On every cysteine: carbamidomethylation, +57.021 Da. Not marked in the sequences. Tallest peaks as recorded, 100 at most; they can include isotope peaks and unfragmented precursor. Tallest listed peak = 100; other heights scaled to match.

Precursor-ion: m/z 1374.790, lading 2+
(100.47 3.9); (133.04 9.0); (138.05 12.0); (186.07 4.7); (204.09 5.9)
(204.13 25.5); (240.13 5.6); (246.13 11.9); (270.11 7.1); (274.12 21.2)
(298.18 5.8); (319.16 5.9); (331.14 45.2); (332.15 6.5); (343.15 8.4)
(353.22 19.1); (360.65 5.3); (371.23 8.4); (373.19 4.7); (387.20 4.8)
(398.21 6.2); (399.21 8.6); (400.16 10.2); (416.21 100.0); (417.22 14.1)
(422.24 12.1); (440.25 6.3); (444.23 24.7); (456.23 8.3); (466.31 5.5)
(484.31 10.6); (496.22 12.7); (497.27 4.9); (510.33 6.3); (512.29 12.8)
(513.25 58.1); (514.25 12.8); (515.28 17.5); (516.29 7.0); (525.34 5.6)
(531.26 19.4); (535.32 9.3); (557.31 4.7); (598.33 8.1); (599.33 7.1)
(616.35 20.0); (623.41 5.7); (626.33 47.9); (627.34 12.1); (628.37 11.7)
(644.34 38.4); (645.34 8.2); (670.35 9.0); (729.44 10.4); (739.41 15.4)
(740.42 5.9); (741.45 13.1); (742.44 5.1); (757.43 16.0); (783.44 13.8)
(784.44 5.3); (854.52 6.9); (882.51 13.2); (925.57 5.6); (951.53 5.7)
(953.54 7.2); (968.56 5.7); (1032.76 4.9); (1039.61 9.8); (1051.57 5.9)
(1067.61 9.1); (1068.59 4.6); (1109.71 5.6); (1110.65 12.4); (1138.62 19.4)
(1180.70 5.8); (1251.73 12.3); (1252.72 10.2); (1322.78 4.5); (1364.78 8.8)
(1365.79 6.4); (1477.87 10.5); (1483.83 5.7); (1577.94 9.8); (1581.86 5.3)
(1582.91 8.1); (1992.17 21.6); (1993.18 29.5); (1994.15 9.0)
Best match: CLGLSLIPLSLVCIVANALLLVPDGK - 99%
Modified residues: only the fixed ones
Molecular formula: C125H218N30O34S2
Backbone bonds with an ion: 15 of 25
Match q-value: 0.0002
Protein's organism: Mus musculus
Order taken from the database: C1-L2, P8-V15, A18-L19, G25-K26
Fragment matches: 204.13 is y2 | 319.16 is y3 | 416.21 is y4 | 515.28 is y5 | 628.37 is y6 | 741.45 is y7 | 925.57 is y9 | 1039.61 is y10 | 1110.65 is y11 | 1992.17 is y19 | 274.12 is b2 | 331.14 is b3 | 444.23 is b4 | 531.26 is b5 | 644.34 is b6 | 757.43 is b7 | 398.21 is y4-H2O | 497.27 is y5-H2O | 882.51 is y17-H2O++ | 513.25 is b5-H2O | 626.33 is b6-H2O | 739.41 is b7-H2O | 133.04 is a1 | 246.13 is a2 | 616.35 is a6 | 270.11 is int PDG | 298.18 is int PLS | 371.23 is int LGLS | 373.19 is int LVC | 510.33 is int PLSLV | 670.35 is int PLSLVC | 332.15 is b3 isotope | 417.22 is y4 isotope | 514.25 is b5-H2O isotope | 516.29 is y5 isotope | 627.34 is b6-H2O isotope | 645.34 is b6 isotope | 740.42 is b7-H2O isotope | 1993.18 is y19 isotope

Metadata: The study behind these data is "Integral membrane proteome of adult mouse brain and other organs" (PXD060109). The analysed material came from Mus musculus. Conditions of this sample: genotype: wild type; material: intestine; extract: integral membrane fraction (carbonate-extracted); time: adult. Cleavage enzyme: trypsin.